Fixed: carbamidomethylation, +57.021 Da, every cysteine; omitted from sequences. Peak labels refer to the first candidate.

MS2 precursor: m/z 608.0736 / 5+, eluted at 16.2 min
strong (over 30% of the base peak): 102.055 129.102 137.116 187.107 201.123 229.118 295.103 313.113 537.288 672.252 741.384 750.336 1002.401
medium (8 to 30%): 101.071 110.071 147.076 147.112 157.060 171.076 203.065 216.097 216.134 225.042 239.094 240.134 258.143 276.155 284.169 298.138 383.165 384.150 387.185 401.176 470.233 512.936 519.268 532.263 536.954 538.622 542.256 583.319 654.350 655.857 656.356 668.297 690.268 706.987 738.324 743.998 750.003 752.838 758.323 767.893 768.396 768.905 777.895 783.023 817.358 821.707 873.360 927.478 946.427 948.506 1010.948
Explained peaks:
y1 +K	147.11
y2 +E	276.16
y4 +HE	542.26
y6 +TD	758.32
y7 +D	873.36
y8 +E	1002.40
y13^2+	752.84
y18^3+	706.99
y19^3+ +E	750.00
y20^3+ +V	783.02
b2 +QS	216.10
b4 +NA	401.18
b7 +SSD	690.27
b15^2+	817.36
y1-H2O	129.10
y2-H2O	258.14
y3-H2O	387.19
b3-NH3	313.11
b4-H2O	383.17
b4-NH3	384.15
b7-H2O	672.25
a1	101.07
imm(E)	102.06
imm(H)	110.07
y19^3+ isotope	750.34
Match: QSNASSDVEVEEKETSVSKEDTDHEEK (99%)
Formula: C121H194N34O57; Monoisotopic mass: 3035.3327 Da; Error: -0.4 ppm; Share of listed intensity explained: 43%; Order not shown by the fragments: Q1-S2, N3-A4, S5-D7, V10-E14, S16-K19, T22-D23, H24-E25

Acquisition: The sample was taken from Homo sapiens. Sample details: strain: HEK293T; material: nuclear extract pull-down; extract: mononucleosome pull-down, in-gel digest; bait: H2AK119ub1 mononucleosome and unmodified H2A mononucleosome mixed. Digestion of the proteins employed trypsin. Which instrument and fragmentation? Q Exactive and HCD.